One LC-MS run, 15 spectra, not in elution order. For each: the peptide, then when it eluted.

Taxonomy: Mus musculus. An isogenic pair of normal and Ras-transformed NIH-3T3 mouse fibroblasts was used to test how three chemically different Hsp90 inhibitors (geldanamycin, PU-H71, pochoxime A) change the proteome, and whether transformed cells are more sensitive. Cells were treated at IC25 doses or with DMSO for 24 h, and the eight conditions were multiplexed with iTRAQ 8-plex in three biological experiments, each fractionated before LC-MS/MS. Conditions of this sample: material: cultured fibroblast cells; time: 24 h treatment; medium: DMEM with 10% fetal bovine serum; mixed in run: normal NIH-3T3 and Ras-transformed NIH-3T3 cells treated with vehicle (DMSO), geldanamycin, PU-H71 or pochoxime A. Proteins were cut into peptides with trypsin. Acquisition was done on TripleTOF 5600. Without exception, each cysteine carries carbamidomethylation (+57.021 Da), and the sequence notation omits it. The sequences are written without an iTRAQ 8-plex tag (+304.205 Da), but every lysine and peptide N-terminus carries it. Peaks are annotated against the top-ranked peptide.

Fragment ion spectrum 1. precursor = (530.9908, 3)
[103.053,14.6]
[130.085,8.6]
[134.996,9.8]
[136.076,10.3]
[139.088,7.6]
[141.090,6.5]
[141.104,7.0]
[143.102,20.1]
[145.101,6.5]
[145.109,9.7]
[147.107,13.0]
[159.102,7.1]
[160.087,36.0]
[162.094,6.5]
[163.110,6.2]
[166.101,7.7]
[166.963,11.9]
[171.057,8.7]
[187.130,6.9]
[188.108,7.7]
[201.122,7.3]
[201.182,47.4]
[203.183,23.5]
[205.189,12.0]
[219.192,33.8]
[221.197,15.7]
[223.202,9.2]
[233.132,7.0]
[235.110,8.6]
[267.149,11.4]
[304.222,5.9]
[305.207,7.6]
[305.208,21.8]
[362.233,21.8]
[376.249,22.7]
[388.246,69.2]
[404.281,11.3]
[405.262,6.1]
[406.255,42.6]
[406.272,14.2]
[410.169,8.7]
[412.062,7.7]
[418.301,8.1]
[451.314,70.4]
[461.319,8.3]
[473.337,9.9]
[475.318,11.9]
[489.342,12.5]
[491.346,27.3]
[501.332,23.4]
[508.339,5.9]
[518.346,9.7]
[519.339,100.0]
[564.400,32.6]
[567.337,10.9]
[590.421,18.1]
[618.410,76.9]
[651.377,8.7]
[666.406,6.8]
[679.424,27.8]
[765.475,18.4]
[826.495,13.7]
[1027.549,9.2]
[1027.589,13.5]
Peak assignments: intact tag (305.208) | b1 (406.255) | internal-FFD (410.169) | y1 (451.314) | a2 (491.346) | b2-H2O (501.332) | b2 (519.339) | y2 (564.400) | a3 (590.421) | b3 (618.410) | y3 (679.424) | b4 (765.475) | y4 (826.495) | b6 (1027.589)
Rank 1: TLVFFDLK
Certainty: 0.99
Not ruled out: none
Recorded at 45.7 min

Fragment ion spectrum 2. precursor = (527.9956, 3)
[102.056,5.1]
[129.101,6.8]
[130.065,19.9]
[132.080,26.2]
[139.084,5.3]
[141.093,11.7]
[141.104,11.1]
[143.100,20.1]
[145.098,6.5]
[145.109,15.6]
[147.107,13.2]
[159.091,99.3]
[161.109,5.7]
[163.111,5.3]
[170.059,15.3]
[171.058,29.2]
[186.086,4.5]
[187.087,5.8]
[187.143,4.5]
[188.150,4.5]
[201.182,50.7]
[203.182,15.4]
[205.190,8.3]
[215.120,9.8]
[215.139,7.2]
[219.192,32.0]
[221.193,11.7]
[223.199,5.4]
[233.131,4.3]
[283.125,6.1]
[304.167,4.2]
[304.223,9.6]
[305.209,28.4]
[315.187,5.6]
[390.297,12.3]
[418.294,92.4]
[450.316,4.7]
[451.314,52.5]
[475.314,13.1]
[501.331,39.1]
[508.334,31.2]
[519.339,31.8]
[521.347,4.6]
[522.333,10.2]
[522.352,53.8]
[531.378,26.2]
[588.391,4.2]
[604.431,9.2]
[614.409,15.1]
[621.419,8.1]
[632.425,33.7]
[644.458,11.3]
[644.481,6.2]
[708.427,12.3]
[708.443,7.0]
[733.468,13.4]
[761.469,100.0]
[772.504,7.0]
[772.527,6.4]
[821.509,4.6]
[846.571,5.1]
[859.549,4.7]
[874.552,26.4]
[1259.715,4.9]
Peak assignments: E immonium (102.056) | W immonium (159.091) | internal-TL-CO (187.143) | internal-TL (215.139) | intact tag (305.209) | a1 (390.297) | b1 (418.294) | y1 (451.314) | b2-H2O (501.331) | b2 (519.339) | parent-NH3+++ (522.333) | y2 (522.352) | a3 (604.431) | b3-H2O (614.409) | b3 (632.425) | y3 (708.427) | a4 (733.468) | b4 (761.469) | y4 (821.509) | b5 (874.552)
Rank 1: LTLELWAK
Certainty: 0.99
Not ruled out: none
Recorded at 42.2 min

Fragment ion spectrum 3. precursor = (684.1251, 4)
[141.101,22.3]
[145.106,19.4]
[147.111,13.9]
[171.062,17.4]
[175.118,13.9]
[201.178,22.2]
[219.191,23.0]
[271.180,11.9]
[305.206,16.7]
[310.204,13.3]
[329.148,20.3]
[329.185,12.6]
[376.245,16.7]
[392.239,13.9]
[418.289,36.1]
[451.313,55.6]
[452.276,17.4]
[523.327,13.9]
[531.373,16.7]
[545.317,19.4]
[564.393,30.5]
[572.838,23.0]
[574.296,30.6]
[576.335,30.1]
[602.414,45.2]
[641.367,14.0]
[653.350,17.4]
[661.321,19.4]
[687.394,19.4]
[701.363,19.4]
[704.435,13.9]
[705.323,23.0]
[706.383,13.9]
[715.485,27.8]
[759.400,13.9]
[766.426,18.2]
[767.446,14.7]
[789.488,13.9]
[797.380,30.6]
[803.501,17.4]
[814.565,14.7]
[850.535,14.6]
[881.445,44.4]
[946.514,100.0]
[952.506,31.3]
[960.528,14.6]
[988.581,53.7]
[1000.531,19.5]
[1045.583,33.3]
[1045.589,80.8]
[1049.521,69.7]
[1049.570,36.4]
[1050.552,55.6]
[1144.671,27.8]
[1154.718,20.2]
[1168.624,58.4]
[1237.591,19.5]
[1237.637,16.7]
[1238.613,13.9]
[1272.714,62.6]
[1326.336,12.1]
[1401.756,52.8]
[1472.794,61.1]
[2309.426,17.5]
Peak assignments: y1 (175.118) | y2-NH3 (271.180) | b7++ (572.838) | b2 (576.335) | y5 (653.350) | y6 (766.426) | y7 (881.445) | b5 (946.514) | y8 (952.506) | b6 (1045.589) | y9 (1049.521) | b7 (1144.671) | b8 (1272.714) | b9 (1401.756) | b10 (1472.794)
Rank 1: RDQLEVVQEAVLPADIMFSLR
Certainty: 0.99
Not ruled out: none
Recorded at 51.8 min

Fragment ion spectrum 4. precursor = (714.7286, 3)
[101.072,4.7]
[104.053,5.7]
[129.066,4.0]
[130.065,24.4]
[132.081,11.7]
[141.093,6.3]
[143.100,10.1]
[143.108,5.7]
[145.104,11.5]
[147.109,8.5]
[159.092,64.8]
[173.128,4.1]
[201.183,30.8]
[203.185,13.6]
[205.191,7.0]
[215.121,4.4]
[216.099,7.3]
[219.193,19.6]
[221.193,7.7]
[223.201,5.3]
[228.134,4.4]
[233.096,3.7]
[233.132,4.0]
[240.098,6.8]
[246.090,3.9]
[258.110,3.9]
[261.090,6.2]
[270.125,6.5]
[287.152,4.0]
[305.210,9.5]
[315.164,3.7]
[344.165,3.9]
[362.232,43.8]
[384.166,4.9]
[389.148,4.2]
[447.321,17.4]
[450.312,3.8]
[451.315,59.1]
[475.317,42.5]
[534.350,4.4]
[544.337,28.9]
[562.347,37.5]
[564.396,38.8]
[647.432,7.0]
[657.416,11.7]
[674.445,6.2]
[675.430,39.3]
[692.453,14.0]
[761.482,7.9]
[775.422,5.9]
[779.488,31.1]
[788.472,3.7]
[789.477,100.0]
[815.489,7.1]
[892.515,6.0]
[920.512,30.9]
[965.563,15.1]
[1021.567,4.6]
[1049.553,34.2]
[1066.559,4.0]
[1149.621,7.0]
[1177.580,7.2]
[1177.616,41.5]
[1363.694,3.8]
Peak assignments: M immonium (104.053) | W immonium (159.092) | internal-LN (228.134) | internal-ME-CO (233.096) | internal-NM (246.090) | internal-ME (261.090) | intact tag (305.210) | internal-SLN (315.164) | b1 (362.232) | internal-MEQ (389.148) | a2 (447.321) | y1 (451.315) | b2 (475.317) | a3 (534.350) | b3-H2O (544.337) | b3 (562.347) | y2 (564.396) | a4 (647.432) | b4-H2O (657.416) | y3-H2O (674.445) | b4 (675.430) | y3 (692.453) | y4-H2O (761.482) | y4 (779.488) | b5 (789.477) | a6 (892.515) | b6 (920.512) | y5 (965.563) | b7 (1049.553) | a8 (1149.621) | b8 (1177.616) | b9 (1363.694)
Rank 1: GISLNMEQWSQLK
Certainty: 0.99
Not ruled out: none
Recorded at 42.1 min

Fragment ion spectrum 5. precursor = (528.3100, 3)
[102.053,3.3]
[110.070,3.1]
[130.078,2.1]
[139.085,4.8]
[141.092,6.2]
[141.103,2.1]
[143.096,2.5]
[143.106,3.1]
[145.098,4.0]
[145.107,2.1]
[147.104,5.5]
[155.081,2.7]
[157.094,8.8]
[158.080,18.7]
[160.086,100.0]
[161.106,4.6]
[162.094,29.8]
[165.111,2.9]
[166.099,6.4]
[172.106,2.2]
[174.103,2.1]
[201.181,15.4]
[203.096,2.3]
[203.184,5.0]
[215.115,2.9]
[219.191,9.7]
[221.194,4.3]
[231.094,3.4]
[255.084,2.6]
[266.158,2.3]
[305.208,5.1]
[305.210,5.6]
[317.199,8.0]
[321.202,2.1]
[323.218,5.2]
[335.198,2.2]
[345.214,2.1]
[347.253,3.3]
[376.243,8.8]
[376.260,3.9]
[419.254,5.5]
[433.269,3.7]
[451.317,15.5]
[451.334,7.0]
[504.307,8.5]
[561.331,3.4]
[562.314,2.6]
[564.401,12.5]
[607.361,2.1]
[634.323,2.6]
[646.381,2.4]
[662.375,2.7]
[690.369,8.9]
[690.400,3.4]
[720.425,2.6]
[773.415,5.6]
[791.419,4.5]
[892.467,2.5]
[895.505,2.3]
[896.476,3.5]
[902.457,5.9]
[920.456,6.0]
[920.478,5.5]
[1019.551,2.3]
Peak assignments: E immonium (102.053) | intact tag (305.210) | y1 (451.317) | b2 (504.307) | b3 (561.331) | y2 (564.401) | a4 (662.375) | b4 (690.369) | b5-H2O (773.415) | b5 (791.419) | a6 (892.467) | b6-H2O (902.457) | b6 (920.456)
Rank 1: AQGETEVLK
Certainty: 0.99
Not ruled out: none
Recorded at 18.5 min

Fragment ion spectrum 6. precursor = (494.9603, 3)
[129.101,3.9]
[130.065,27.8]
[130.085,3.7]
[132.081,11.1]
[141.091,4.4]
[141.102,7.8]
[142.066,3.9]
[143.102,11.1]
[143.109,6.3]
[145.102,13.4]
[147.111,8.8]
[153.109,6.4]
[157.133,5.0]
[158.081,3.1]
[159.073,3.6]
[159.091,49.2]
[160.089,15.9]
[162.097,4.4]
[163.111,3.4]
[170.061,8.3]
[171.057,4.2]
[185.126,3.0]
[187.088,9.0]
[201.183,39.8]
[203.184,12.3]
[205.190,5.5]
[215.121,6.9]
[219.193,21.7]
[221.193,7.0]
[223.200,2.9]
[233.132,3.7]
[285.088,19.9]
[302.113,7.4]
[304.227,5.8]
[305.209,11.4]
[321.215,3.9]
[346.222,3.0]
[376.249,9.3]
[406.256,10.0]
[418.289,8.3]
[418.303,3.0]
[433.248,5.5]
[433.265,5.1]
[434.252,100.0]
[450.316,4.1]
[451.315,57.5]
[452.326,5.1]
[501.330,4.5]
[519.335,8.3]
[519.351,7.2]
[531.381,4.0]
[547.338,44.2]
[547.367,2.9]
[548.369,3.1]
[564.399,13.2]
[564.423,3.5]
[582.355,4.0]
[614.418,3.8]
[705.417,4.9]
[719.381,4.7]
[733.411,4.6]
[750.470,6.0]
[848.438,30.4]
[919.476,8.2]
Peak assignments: internal-AL-CO (157.133) | W immonium (159.091) | internal-AL (185.126) | internal-WD (302.113) | intact tag (305.209) | a1 (406.256) | b1 (434.252) | y1 (451.315) | a2 (519.335) | b2 (547.338) | y2-NH3 (547.367) | y2 (564.399) | a3 (705.417) | b3 (733.411) | y4 (750.470) | b4 (848.438) | b5 (919.476)
Rank 1: EIWDALK
Certainty: 0.99
Not ruled out: none
Recorded at 37.8 min

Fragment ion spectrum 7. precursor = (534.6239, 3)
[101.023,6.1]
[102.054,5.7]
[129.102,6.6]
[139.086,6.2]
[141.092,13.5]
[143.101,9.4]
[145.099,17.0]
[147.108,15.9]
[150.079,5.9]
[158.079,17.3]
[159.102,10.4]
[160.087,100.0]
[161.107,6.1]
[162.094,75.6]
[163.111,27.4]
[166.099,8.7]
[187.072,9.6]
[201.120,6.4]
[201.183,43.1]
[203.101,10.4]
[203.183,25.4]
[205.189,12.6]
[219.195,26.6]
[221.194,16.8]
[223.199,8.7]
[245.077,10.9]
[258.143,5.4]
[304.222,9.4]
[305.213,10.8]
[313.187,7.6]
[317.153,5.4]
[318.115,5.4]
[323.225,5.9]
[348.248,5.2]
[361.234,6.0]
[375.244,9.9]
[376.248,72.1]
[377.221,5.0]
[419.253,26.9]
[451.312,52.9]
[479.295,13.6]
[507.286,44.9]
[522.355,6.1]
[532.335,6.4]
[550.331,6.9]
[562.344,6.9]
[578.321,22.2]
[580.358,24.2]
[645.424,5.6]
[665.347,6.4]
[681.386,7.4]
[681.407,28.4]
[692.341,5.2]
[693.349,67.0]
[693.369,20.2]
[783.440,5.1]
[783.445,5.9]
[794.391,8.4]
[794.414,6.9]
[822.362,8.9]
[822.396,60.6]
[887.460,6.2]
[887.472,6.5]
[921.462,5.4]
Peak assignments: E immonium (102.054) | intact tag (305.213) | a1 (348.248) | b1 (376.248) | y1 (451.312) | a2 (479.295) | b2 (507.286) | a3 (550.331) | y2-H2O (562.344) | b3 (578.321) | y2 (580.358) | y3 (681.407) | b4 (693.349) | b5 (822.396) | b6 (921.462)
Rank 1: AMADEVTEK
Certainty: 0.99
Not ruled out: none
Recorded at 20.7 min

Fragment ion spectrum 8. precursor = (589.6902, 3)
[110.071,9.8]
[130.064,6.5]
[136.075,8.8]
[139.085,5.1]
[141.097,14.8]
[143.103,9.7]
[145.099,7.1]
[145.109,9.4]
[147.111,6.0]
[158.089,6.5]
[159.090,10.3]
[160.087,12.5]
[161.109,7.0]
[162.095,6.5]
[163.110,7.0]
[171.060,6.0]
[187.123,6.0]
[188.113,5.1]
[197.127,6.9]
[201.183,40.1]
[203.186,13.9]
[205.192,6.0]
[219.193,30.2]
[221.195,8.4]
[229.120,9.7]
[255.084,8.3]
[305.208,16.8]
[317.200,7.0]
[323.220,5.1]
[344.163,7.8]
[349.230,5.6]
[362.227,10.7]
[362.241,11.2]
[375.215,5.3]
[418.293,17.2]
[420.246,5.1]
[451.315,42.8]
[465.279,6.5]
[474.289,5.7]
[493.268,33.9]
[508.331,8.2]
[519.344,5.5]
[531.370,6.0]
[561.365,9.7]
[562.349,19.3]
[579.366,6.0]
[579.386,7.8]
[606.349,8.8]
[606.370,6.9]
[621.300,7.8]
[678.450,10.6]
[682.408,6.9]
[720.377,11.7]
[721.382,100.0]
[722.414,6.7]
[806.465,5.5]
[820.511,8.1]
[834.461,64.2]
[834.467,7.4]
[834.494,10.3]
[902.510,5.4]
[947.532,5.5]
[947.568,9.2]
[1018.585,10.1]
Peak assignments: b1 (362.241) | y1 (451.315) | a2 (465.279) | b2 (493.268) | y2-H2O (561.365) | y2-NH3 (562.349) | y2 (579.386) | b3 (606.349) | y3 (678.450) | b4 (721.382) | a5 (806.465) | y5 (820.511) | b5 (834.467) | b6 (947.568) | b7 (1018.585)
Rank 1: GMIDLIAAVQK
Certainty: 0.99
Not ruled out: none
Recorded at 43.7 min

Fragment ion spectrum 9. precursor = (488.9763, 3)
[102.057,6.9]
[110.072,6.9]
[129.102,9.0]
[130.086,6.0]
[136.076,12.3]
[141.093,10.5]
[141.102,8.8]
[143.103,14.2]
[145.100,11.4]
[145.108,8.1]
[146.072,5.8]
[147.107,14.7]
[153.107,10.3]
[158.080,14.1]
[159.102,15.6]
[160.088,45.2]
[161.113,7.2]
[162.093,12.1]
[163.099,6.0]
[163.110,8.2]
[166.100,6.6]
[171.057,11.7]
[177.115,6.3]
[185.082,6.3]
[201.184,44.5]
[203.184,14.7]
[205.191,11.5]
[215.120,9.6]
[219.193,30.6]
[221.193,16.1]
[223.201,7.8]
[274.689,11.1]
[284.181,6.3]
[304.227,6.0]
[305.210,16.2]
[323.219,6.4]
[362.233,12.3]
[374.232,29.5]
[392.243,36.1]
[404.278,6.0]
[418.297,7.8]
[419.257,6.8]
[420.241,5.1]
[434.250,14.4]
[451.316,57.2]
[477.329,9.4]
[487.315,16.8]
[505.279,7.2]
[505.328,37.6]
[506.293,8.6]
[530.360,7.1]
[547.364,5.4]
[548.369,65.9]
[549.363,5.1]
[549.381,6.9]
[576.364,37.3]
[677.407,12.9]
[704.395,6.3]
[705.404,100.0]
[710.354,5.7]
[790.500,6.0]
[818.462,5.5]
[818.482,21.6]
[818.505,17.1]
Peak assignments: y2++ (274.689) | intact tag (305.210) | b1 (392.243) | y1 (451.316) | a2 (477.329) | b2-H2O (487.315) | b2 (505.328) | y2-H2O (530.360) | y2 (548.369) | b3 (576.364) | a4 (677.407) | b4 (705.404) | a5 (790.500) | b5 (818.482)
Rank 1: SIAELVPK
Certainty: 0.99
Not ruled out: none
Recorded at 31.6 min

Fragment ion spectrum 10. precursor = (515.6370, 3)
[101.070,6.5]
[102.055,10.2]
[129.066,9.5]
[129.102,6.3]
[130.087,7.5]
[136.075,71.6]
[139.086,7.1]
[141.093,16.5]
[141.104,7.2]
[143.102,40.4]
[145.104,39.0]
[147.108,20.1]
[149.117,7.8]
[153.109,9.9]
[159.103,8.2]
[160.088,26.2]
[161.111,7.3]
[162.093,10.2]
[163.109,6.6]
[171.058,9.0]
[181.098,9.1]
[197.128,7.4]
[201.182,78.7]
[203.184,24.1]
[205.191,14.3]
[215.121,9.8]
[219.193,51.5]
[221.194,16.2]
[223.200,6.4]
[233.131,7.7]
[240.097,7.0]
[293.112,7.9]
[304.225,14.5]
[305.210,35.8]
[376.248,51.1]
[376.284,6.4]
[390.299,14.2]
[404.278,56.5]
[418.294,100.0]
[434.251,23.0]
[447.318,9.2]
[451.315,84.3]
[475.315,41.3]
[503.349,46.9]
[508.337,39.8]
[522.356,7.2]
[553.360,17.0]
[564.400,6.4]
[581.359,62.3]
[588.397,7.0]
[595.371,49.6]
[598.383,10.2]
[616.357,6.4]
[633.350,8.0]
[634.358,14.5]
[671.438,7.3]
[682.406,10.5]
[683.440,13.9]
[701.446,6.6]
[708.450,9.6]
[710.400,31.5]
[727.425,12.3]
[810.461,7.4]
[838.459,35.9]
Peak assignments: E immonium (102.055) | intact tag (305.210) | b1 (376.248) | a2 (447.318) | y1 (451.315) | b2 (475.315) | y2-NH3 (581.359) | b3 (588.397) | y2 (598.383) | b4-H2O (671.438) | y3-NH3 (710.400) | y3 (727.425) | y4-H2O (838.459)
Rank 1: AVITEEFK
Certainty: 0.98
Not ruled out: none
Recorded at 29.6 min

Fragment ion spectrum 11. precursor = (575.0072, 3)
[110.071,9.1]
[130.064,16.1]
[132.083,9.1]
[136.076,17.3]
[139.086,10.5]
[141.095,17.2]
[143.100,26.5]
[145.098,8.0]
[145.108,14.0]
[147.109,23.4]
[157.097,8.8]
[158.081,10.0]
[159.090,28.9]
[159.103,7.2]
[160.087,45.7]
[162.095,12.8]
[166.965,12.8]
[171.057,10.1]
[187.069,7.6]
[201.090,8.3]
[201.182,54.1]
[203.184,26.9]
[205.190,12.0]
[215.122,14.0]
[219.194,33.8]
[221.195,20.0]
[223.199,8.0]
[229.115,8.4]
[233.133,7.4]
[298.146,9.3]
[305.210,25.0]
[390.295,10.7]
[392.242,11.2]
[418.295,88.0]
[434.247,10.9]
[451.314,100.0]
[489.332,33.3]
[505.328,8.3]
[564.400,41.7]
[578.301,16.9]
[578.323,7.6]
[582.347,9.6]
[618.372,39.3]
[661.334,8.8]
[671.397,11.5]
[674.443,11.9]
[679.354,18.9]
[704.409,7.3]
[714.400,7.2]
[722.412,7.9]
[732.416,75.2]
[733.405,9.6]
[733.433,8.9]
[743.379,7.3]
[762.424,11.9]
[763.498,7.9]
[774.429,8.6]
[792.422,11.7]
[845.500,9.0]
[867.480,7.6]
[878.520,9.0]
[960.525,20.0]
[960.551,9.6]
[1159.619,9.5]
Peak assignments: intact tag (305.210) | a1 (390.295) | b1 (418.295) | y1 (451.314) | b2 (489.332) | y2 (564.400) | b3 (618.372) | y3-H2O (674.443) | b4-H2O (714.400) | b4 (732.416) | y4 (763.498) | b5 (845.500) | y5 (878.520) | b6 (960.525) | b8 (1159.619)
Rank 1: LAENIDAQLK
Certainty: 0.99
Not ruled out: none
Recorded at 32.1 min

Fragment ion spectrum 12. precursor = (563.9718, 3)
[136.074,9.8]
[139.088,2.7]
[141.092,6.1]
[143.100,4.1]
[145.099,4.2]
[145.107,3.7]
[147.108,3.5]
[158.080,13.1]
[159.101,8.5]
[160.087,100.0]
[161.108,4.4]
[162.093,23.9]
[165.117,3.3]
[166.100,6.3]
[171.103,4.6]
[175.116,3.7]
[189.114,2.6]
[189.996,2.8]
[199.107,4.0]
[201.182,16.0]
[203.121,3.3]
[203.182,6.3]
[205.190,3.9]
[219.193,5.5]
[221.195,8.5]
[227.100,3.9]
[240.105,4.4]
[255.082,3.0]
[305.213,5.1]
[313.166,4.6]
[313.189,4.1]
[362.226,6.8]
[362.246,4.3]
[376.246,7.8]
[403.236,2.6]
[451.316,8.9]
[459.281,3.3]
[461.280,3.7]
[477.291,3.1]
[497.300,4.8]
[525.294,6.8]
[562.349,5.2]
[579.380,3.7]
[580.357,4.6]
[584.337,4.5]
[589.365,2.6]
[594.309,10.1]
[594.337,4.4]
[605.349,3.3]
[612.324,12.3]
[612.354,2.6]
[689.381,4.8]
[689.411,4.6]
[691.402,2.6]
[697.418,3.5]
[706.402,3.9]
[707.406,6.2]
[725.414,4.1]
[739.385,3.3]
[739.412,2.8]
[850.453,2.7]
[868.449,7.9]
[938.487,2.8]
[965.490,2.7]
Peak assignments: Y immonium (136.074) | intact tag (305.213) | y1 (451.316) | a2 (497.300) | b2 (525.294) | y2-NH3 (562.349) | y2 (579.380) | a3 (584.337) | b3-H2O (594.309) | b3 (612.324) | a4 (697.418) | b4-H2O (707.406) | b4 (725.414) | y3 (739.412) | y4-H2O (850.453) | y4 (868.449) | y5 (965.490)
Rank 1: GYSIPECQK
Certainty: 0.99
Not ruled out: none
Recorded at 21.1 min

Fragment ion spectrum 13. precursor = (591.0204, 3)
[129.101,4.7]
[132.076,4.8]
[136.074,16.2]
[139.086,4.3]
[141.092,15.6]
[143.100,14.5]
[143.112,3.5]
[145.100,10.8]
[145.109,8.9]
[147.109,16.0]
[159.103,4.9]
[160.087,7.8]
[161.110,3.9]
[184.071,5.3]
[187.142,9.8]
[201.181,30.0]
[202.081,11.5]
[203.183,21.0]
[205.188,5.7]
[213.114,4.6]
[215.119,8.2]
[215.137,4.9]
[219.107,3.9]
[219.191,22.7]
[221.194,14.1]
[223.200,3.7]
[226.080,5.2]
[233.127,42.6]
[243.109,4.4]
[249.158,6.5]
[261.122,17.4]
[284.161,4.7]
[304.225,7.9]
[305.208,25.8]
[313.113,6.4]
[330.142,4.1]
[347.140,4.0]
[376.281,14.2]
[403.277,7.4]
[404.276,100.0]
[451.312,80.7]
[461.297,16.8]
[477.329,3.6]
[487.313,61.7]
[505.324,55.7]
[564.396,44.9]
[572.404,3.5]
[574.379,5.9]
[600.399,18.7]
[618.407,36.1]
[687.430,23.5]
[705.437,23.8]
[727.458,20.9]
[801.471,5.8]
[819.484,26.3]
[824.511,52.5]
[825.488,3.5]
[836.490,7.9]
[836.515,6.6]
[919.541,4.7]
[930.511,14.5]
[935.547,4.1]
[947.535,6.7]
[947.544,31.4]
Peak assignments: Y immonium (136.074) | internal-SN-H2O (184.071) | internal-TL-CO (187.142) | internal-SN (202.081) | internal-TL (215.137) | internal-PY-CO (233.127) | internal-PY (261.122) | intact tag (305.208) | a1 (376.281) | b1 (404.276) | y1 (451.312) | a2 (477.329) | b2-H2O (487.313) | b2 (505.324) | y2 (564.396) | b3-H2O (600.399) | b3 (618.407) | b4-H2O (687.430) | b4 (705.437) | y3 (727.458) | b5-H2O (801.471) | b5 (819.484) | y4 (824.511) | a6 (919.541) | b6-NH3 (930.511) | y5-NH3 (935.547) | b6 (947.544)
Rank 1: VTLSNQPYIK
Certainty: 0.99
Not ruled out: none
Recorded at 27.6 min

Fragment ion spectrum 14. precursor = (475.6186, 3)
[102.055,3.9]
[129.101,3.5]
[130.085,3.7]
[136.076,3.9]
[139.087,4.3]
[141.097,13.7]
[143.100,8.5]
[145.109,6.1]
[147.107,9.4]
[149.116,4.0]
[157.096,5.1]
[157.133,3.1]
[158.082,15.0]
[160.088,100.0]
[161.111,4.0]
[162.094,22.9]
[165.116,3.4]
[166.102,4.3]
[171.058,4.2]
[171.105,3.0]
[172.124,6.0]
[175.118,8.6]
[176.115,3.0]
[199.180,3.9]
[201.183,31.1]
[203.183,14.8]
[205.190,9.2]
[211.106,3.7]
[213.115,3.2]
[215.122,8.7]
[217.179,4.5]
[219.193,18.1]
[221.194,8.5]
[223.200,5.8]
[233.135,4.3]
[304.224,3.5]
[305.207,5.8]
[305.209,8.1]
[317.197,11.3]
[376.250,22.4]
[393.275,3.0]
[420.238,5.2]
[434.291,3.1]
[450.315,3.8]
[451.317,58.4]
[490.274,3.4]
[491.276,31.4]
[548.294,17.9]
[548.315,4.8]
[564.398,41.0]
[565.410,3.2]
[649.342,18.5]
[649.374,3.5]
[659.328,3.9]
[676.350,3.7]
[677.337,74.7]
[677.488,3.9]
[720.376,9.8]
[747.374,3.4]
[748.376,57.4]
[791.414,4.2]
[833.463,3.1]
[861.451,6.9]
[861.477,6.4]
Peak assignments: E immonium (102.055) | intact tag (305.209) | b1 (376.250) | y1-NH3 (434.291) | y1 (451.317) | b2 (491.276) | b3 (548.294) | y2 (564.398) | a4 (649.342) | b4-H2O (659.328) | b4 (677.337) | y3 (677.488) | a5 (720.376) | b5 (748.376) | a6 (833.463) | b6 (861.451)
Rank 1: ADGEAILK
Certainty: 0.99
Not ruled out: none
Recorded at 21.2 min

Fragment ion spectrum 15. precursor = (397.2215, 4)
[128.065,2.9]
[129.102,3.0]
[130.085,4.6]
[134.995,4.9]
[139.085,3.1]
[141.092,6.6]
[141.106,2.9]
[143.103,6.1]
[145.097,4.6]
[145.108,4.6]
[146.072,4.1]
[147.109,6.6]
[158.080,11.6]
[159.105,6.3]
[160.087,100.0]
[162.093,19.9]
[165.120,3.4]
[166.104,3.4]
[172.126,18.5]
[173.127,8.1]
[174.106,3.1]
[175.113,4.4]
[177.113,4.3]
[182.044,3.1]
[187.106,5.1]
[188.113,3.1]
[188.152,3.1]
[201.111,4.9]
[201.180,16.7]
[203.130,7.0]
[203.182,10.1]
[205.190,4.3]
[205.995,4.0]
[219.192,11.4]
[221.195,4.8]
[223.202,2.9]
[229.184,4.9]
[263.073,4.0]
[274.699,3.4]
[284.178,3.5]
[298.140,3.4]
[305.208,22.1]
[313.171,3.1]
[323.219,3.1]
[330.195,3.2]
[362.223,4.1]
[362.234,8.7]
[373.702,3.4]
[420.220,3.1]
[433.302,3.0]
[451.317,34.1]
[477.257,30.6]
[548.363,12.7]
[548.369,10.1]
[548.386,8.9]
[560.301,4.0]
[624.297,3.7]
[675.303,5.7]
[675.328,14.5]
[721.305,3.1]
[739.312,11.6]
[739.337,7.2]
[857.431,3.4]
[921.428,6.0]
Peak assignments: b1 (362.234) | y1 (451.317) | b2 (477.257) | y2 (548.369) | b3 (624.297) | b4-H2O (721.305) | b4 (739.312) | b6-H2O (921.428)
Rank 1: GDM[Oxidation]DVTVPK
Certainty: 0.99
Not ruled out: none
Recorded at 17.8 min